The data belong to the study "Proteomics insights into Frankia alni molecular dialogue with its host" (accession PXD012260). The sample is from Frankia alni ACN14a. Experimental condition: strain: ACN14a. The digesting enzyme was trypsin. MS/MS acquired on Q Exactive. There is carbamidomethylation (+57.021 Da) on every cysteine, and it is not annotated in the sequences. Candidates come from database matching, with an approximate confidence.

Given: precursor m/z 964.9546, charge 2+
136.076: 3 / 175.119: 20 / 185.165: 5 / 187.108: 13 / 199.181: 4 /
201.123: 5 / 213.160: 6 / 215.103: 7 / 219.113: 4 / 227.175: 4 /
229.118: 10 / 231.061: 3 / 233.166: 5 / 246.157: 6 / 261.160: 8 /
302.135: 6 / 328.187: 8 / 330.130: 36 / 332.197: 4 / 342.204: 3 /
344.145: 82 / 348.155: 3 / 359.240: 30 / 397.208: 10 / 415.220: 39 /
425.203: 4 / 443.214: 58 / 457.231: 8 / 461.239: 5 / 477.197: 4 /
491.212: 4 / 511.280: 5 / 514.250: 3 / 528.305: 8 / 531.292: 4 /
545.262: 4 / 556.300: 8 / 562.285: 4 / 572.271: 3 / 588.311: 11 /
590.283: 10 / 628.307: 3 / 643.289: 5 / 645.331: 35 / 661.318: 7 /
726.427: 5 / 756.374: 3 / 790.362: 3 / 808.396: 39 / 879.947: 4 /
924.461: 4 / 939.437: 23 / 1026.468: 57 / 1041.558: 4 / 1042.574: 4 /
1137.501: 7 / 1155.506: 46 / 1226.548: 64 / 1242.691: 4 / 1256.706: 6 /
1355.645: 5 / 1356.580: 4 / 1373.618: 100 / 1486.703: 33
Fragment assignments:
mz,ion
136.076,immonium Y
175.119,y1
185.165,internal VI-CO
187.108,internal DV-CO
201.123,a2
213.160,internal VI
215.103,internal DV
219.113,internal FA
229.118,b2
231.061,internal DD
233.166,internal IF-CO
246.157,y2
261.160,internal IF
328.187,internal DVI
330.130,internal DDV
332.197,internal IFA
344.145,b3
348.155,internal FAE
359.240,y3
415.220,a4
425.203,b4-H2O
443.214,b4
461.239,internal IFAE
528.305,a5
531.292,y5
556.300,b5
588.311,y6
628.307,y7-NH3
645.331,y7
808.396,y8
939.437,y9
1026.468,y10
1137.501,y11-H2O
1155.506,y11
1226.548,y12
1356.580,y13-NH3
1373.618,y13
1486.703,y14
Putative peptide: IDDVIFAESMYGGGDLAR (confidence 0.99)
Molecular formula: C84H129N21O29S
Precursor error: -2.0 ppm
Share of listed intensity explained: 87%
Bond coverage: 15 of 17
Protein match: Probable acetyl-CoA acetyltransferase (FRAAL3973, Q0RIQ2)
Organism: Frankia alni
Residues the ladder does not order: I1-D2, G14-D15